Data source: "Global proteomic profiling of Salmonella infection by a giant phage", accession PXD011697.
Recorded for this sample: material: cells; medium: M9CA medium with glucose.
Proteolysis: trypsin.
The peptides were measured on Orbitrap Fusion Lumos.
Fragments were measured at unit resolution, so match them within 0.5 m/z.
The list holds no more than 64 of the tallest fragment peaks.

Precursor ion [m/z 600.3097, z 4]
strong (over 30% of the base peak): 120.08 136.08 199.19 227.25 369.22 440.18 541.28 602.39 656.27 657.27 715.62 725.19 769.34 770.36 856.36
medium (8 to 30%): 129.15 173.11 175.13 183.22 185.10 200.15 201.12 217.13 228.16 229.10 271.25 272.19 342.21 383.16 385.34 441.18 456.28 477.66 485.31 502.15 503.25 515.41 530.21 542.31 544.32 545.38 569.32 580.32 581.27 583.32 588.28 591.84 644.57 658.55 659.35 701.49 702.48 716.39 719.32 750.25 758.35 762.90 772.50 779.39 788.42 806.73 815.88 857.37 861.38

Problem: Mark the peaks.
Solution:
| m/z | ion |
|---|---|
| 175.13 | y1 |
| 369.22 | y3 |
| 185.10 | y3++ |
| 440.18 | y4 |
| 541.28 | y5 |
| 271.25 | y5++ |
| 656.27 | y6 |
| 769.34 | y7 |
| 385.34 | y7++ |
| 856.36 | y8 |
| 485.31 | y9++ |
| 227.25 | b2 |
| 342.21 | b3 |
| 658.55 | b11++ |
| 715.62 | b12++ |
| 815.88 | b14++ |
| 199.19 | a2 |
| 120.08 | imm F |

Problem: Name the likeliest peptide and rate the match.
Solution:
- LLDDGKEHFFINLSLDTAGHR: 99%

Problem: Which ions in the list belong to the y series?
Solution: y1, y3, y4, y5, y6, y7, y8 and y9.

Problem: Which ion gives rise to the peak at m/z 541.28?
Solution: m/z 541.28 is y5: the last 5 residues (TAGHR), charge 1+.

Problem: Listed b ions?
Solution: b2, b3, b11, b12 and b14.

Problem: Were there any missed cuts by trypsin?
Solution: Cleavage did not occur after K6; the total is 1.